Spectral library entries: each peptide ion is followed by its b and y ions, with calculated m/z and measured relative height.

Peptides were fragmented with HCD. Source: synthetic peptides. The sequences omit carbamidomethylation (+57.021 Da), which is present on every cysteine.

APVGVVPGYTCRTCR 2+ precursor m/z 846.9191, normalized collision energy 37
169.097/68 (b2)
175.119/55 (y1)
268.166/14 (b3)
325.187/88 (b4)
424.255/100 (b5)
523.324/36 (b6)
585.761/61 (y9^2)
713.340/23 (y12^2)
811.401/44 (y14^2)
1170.514/71 (y9)
1269.583/12 (y10)

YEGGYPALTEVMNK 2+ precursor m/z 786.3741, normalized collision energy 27
147.113/3 (y1)
261.156/3 (y2)
293.113/19 (b2)
350.135/3 (b3)
392.196/3 (y3)
407.156/10 (b4)
491.265/3 (y4)
501.768/9 (y9^2)
570.219/11 (b5)
620.307/4 (y5)
721.355/9 (y6)
834.439/3 (y7)
905.476/7 (y8)
1002.529/100 (y9)
1165.592/3 (y10)
1279.635/25 (y12)

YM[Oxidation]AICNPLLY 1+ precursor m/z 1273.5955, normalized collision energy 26
295.165/3 (y2)
311.106/9 (b2)
382.143/21 (b3)
495.227/34 (b4)
505.302/43 (y4)
619.345/18 (y5)
655.258/16 (b5)
769.301/74 (b6)
779.376/18 (y6)
866.354/16 (b7)
963.497/8 (y8)
979.438/74 (b8)
1092.522/100 (b9)

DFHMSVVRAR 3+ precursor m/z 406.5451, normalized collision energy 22
175.119/1 (y1)
263.103/6 (b2)
300.701/1 (y5^2)
344.217/14 (y6^2)
400.162/14 (b3)
409.737/83 (y7^2)
478.266/100 (y8^2)
486.740/1 (b8^2)
522.258/1 (b9^2)
531.202/1 (b4)
551.801/3 (y9^2)
618.234/1 (b5)
687.426/1 (y6)
717.302/1 (b6)

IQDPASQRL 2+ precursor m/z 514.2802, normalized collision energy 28
132.102/1 (y1)
242.150/35 (b2)
288.203/1 (y2)
336.195/11 (y6^2)
357.177/27 (b3)
393.709/4 (y7^2)
416.262/2 (y3)
448.733/12 (b8^2)
454.230/1 (b4)
457.738/9 (y8^2)
503.294/6 (y4)
525.267/1 (b5)
574.331/4 (y5)
612.299/1 (b6)
671.383/100 (y6)
740.357/1 (b7)
786.410/83 (y7)
896.458/1 (b8)
914.469/7 (y8)

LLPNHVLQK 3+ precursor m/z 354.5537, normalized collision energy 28
147.113/34 (y1)
227.175/24 (b2)
244.166/1 (y4^2)
275.171/14 (y2)
312.695/14 (y5^2)
369.716/23 (y6^2)
388.255/30 (y3)
418.243/100 (y7^2)
474.785/6 (y8^2)
487.324/28 (y4)
624.383/42 (y5)
674.398/1 (b6)
738.426/32 (y6)
835.478/3 (y7)

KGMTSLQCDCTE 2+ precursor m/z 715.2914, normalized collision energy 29
148.060/100 (y1)
249.108/100 (y2)
409.139/28 (y3)
418.212/24 (b4)
453.712/11 (b8^2)
505.244/16 (b5)
511.226/13 (b9^2)
591.241/12 (b10^2)
618.328/43 (b6)
684.196/18 (y5)
746.387/73 (b7)
906.417/27 (b8)
1021.444/67 (b9)
1181.475/27 (b10)

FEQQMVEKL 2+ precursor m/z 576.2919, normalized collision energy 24
132.102/6 (y1)
260.197/43 (y2)
277.118/69 (b2)
389.239/35 (y3)
405.177/22 (b3)
438.236/24 (y7^2)
488.308/24 (y4)
502.758/7 (y8^2)
510.745/13 (b8^2)
533.235/15 (b4)
619.348/28 (y5)
664.276/22 (b5)
747.407/41 (y6)
763.344/28 (b6)
875.466/100 (y7)
892.387/37 (b7)
1004.508/21 (y8)
1020.482/7 (b8)

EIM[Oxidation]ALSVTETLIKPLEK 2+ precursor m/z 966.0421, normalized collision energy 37
147.113/9 (y1)
243.134/15 (b2)
276.155/17 (y2)
389.239/9 (y3)
390.169/48 (b3)
461.206/33 (b4)
486.292/100 (y4)
574.291/8 (b5)
614.387/52 (y5)
679.401/2 (y12^2)
727.471/10 (y6)
828.468/2 (b15^2)
840.555/8 (y7)
941.603/9 (y8)
1070.646/6 (y9)
1171.693/21 (y10)
1270.762/9 (y11)
1357.794/23 (y12)
1470.878/4 (y13)
1541.915/4 (y14)

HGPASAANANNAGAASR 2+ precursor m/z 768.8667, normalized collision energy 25
175.119/2 (y1)
195.088/40 (b2)
262.151/3 (y2)
333.188/3 (y3)
363.178/8 (b4)
404.225/2 (y4)
450.210/5 (b5)
461.247/5 (y5)
503.228/4 (b11^2)
521.247/9 (b6)
532.284/4 (y6)
592.284/11 (b7)
638.295/2 (b15^2)
646.327/3 (y7)
671.827/48 (y15^2)
700.337/72 (y16^2)
706.327/5 (b8)
760.370/100 (y8)
777.364/4 (b9)
831.407/9 (y9)
945.450/15 (y10)
1005.450/1 (b11)
1016.487/17 (y11)
1076.487/3 (b12)
1087.524/13 (y12)
1133.508/2 (b13)
1174.556/8 (y13)
1204.545/2 (b14)
1245.593/3 (y14)
1275.583/2 (b15)
1342.646/36 (y15)
1362.615/2 (b16)
1399.667/10 (y16)

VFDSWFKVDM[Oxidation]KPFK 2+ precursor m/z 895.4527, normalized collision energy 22
247.144/20 (b2)
391.234/83 (y3)
635.282/36 (b5)
666.364/97 (y5)
714.871/98 (y11^2)
772.384/76 (y12^2)
781.391/20 (y6)
822.400/24 (b13^2)
880.460/51 (y7)
1008.555/59 (y8)
1009.514/54 (b8)
1124.541/100 (b9)
1155.623/28 (y9)
1399.672/41 (b11)

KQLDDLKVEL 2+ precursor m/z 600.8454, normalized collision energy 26
132.102/10 (y1)
257.161/14 (b2)
261.145/19 (y2)
360.213/18 (y3)
370.245/18 (b3)
470.777/33 (b8^2)
485.272/14 (b4)
488.308/16 (y4)
535.298/100 (b9^2)
536.798/7 (y9^2)
600.299/31 (b5)
713.383/43 (b6)
716.419/14 (y6)
831.446/18 (y7)
841.478/56 (b7)
940.546/58 (b8)
944.530/52 (y8)
1072.589/33 (y9)

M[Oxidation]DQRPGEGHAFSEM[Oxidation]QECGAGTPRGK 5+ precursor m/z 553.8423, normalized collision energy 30
147.113/4 (y1)
229.148/14 (y4^2)
263.070/6 (b2)
274.118/5 (b4^2)
301.820/11 (y9^3)
308.182/12 (y6^2)
342.147/6 (b9^3)
343.701/8 (y7^2)
365.826/6 (b10^3)
372.212/28 (y8^2)
436.533/6 (y12^3)
443.860/6 (b12^3)
452.227/95 (y9^2)
457.288/86 (y4)
486.874/22 (b13^3)
508.557/11 (y14^3)
512.717/27 (b9^2)
516.748/28 (y10^2)
535.886/36 (b14^3)
547.229/12 (b4)
548.235/42 (b10^2)
557.580/18 (y15^3)
558.336/16 (y5)
580.777/23 (y11^2)
615.357/100 (y6)
621.770/19 (b11^2)
654.295/18 (y12^2)
665.286/10 (b12^2)
686.394/27 (y7)
718.816/8 (y13^2)
729.807/76 (b13^2)
740.325/9 (y21^3)
743.416/60 (y8)
762.333/26 (y14^2)
803.325/40 (b14^2)
835.867/10 (y15^2)
867.354/14 (b15^2)
903.447/32 (y9)
931.875/11 (b16^2)

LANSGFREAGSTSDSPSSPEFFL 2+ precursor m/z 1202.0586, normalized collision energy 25
185.128/2 (b2)
279.170/9 (y2)
386.203/4 (b4)
426.239/11 (y3)
652.334/100 (y5)
697.321/4 (b14^2)
739.366/17 (y6)
740.837/4 (b15^2)
746.394/6 (b7)
789.363/2 (b16^2)
826.398/2 (y7)
832.879/3 (b17^2)
875.437/9 (b8)
923.451/41 (y8)
924.922/3 (b19^2)
946.474/24 (b9)
980.950/8 (y18^2)
989.443/17 (b20^2)
1003.496/10 (b10)
1010.483/11 (y9)
1062.977/17 (b21^2)
1090.528/14 (b11)
1109.998/4 (y21^2)
1125.510/3 (y10)
1136.511/9 (b22^2)
1191.575/14 (b12)
1212.542/2 (y11)
1278.607/8 (b13)
1393.634/34 (b14)
1457.643/3 (y14)
1480.666/46 (b15)
1664.751/12 (b17)
1751.783/41 (b18)
1977.878/3 (b20)